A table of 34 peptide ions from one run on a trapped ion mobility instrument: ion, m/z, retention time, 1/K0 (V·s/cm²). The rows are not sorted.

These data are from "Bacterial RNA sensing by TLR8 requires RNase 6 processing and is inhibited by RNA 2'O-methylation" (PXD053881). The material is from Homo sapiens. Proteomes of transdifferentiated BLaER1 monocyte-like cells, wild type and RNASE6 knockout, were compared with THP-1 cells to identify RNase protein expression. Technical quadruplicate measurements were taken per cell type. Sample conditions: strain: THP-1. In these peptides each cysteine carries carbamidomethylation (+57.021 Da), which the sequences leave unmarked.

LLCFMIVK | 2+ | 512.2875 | 73.2 min | 0.844
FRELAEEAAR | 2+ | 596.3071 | 16.4 min | 0.913
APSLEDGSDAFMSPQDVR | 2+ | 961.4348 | 62.3 min | 1.147
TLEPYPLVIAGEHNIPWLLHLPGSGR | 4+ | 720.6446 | 89.4 min | 0.976
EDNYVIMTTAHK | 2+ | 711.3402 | 27.9 min | 0.995
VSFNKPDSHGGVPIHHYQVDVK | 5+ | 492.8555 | 32.4 min | 0.850
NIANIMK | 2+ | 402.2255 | 25.6 min | 0.744
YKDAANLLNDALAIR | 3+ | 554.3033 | 73.3 min | 0.855
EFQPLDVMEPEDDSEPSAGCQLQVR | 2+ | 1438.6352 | 78.2 min | 1.377
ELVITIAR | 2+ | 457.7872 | 50.1 min | 0.798
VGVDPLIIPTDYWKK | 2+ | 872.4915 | 80.2 min | 1.116
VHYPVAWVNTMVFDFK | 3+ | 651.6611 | 85.7 min | 0.848
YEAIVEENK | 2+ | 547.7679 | 17.6 min | 0.856
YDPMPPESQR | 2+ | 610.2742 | 21.8 min | 0.890
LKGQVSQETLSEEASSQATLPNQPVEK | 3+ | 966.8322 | 48.7 min | 1.042
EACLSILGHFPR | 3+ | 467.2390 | 65.5 min | 0.790
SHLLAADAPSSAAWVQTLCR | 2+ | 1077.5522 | 69.5 min | 1.224
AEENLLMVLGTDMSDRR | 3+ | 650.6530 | 80.1 min | 0.924
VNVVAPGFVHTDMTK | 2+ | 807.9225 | 50.6 min | 1.046
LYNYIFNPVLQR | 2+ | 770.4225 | 77.0 min | 1.024
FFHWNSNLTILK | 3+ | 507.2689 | 73.6 min | 0.779
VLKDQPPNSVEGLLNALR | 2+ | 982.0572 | 79.0 min | 1.153
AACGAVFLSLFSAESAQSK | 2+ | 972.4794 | 85.8 min | 1.157
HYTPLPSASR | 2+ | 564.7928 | 12.2 min | 0.874
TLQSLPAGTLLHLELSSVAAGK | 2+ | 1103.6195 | 83.3 min | 1.343
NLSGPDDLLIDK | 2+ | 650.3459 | 59.1 min | 0.928
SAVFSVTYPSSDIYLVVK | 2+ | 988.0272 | 84.1 min | 1.237
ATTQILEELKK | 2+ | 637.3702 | 39.0 min | 0.938
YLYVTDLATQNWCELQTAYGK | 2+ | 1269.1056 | 86.2 min | 1.303
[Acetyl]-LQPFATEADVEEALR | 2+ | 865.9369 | 83.7 min | 1.085
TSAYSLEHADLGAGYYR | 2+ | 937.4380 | 50.3 min | 1.149
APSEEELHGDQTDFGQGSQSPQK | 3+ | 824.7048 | 27.6 min | 0.914
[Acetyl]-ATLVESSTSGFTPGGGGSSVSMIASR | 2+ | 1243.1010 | 70.2 min | 1.285
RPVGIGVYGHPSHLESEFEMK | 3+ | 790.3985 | 49.6 min | 0.933